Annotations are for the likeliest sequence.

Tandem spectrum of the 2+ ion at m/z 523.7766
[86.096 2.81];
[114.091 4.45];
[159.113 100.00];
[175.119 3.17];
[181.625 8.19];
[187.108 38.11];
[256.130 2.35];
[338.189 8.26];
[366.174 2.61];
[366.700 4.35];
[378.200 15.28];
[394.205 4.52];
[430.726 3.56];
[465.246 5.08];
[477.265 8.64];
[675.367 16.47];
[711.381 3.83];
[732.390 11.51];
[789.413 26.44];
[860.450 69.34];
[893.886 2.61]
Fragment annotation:
| m/z | ion |
|---|---|
| 159.113 | a2 |
| 860.450 | y10 |
| 187.108 | b2 |
| 789.413 | y9 |
| 675.367 | y7 |
| 378.200 | y4 |
| 732.390 | y8 |
| 477.265 | y5 |
| 338.189 | y7^2 |
| 366.700 | y8^2 |
| 430.726 | y10^2 |
| 256.130 | int(GPT) |
Sequence: SVAGGPTVGSSK
P(correct): 0.99
Theoretical neutral mass: 1045.5404 Da
Error: -1.7 ppm
Cleavages seen: 6 of 11
Precursor neutral mass: 1045.539 Da
Stretches of unproven order: S1-V2, P6-T7, G9-K12

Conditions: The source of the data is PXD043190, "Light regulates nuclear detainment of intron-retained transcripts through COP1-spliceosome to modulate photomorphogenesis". Species of origin: Arabidopsis thaliana. The sample: genotype: DCS2 overexpression (YFP tag); treatment: immunoprecipitation bait DCS2 (YFP tag). Protease: trypsin. MS/MS on Orbitrap Fusion, fragmentation by HCD.